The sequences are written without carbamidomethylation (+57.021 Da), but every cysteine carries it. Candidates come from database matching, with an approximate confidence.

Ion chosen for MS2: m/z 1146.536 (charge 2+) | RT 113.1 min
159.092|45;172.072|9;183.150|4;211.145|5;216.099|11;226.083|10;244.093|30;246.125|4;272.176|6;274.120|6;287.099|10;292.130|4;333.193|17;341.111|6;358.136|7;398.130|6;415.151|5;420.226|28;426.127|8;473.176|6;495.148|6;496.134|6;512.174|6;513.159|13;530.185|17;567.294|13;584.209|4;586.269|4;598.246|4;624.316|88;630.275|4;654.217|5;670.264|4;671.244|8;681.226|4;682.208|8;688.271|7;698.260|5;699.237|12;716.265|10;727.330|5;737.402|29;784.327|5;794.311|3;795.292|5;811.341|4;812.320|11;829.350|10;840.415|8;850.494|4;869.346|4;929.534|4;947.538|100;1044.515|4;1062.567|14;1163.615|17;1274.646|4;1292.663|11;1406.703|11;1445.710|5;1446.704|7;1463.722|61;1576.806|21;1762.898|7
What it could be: {"NENGDWLGNETDPLIGFSWK": "almost certain"}
Molecular formula: C103H146N26O34
Calculated monoisotopic mass: 2291.0495 Da
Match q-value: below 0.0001
Organism: Bombyx mori
Observed mass: 2291.057 Da
Identified fragments:
mz,ion
333.193,y2
420.226,y3
567.294,y4
624.316,y5
737.402,y6
947.538,y8
1062.567,y9
1163.615,y10
1292.663,y11
1406.703,y12
1463.722,y13
1576.806,y14
1762.898,y15
244.093,b2
358.136,b3
530.185,b5
716.265,b6
829.350,b7
929.534,y8-H2O
1274.646,y11-H2O
1445.710,y13-H2O
1446.704,y13-NH3
226.083,b2-H2O
341.111,b3-NH3
398.130,b4-NH3
512.174,b5-H2O
513.159,b5-NH3
698.260,b6-H2O
699.237,b6-NH3
811.341,b7-H2O
812.320,b7-NH3
869.346,b8-NH3
216.099,a2
688.271,a6
172.072,internal NG
183.150,internal PL-CO
211.145,internal PL
246.125,internal SW-CO
274.120,internal SW
287.099,internal NGD
292.130,internal GFS
473.176,internal NGDW
159.092,Imm-W

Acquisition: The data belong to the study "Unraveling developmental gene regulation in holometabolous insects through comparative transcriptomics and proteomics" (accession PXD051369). Species of origin: Bombyx mori. Proteins were cut into peptides with trypsin. Mass spectrometer: Orbitrap Exploris 480. Fragmentation method: HCD.